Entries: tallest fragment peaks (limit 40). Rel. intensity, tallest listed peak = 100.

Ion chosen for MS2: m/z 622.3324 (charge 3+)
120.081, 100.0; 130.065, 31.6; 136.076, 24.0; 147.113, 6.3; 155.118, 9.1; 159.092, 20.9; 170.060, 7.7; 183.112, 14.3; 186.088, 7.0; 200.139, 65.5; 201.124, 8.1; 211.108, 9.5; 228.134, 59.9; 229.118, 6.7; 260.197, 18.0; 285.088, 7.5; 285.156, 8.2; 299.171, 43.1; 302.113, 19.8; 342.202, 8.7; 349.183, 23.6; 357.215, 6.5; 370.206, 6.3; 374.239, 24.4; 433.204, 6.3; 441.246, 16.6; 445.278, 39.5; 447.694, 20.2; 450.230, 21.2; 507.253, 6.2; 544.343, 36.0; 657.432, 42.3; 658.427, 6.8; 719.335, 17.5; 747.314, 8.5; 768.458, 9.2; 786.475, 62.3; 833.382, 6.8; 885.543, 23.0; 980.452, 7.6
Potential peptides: {"NLAAAYDNFVELVANLK": "secure"}
Formula: C85H133N21O26; Bond coverage: 14 of 16; Protein match: Programmed cell death 6-interacting protein (PDCD6IP, E1BKM4); Protein's organism: Bos taurus; Measured neutral mass: 1863.975 Da; Residues whose order the peaks leave open: N1-L2, Y6-D7
Explained peaks: 147.113: y1 +K; 260.197: y2 +L; 374.239: y3 +N; 445.278: y4 +A; 544.343: y5 +V; 657.432: y6 +L; 786.475: y7 +E; 885.543: y8 +V; 228.134: b2 +NL; 299.171: b3 +A; 370.206: b4 +A; 441.246: b5 +A; 719.335: b7 +YD; 833.382: b8 +N; 980.452: b9 +F; 357.215: y3-NH3; 768.458: y7-H2O; 211.108: b2-NH3; 200.139: a2; 186.088: internal AN; 201.124: internal VE-CO; 229.118: internal VE; 285.156: internal VAN; 342.202: internal VEL; 120.081: immonium F; 136.076: immonium Y

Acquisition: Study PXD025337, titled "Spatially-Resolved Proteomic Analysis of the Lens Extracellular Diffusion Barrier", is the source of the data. Sample species: Bos taurus. Recorded for this sample: material: lens cortex (laser capture microdissected). Peptides were produced with trypsin as the protease. Instrument: Q Exactive Plus, HCD.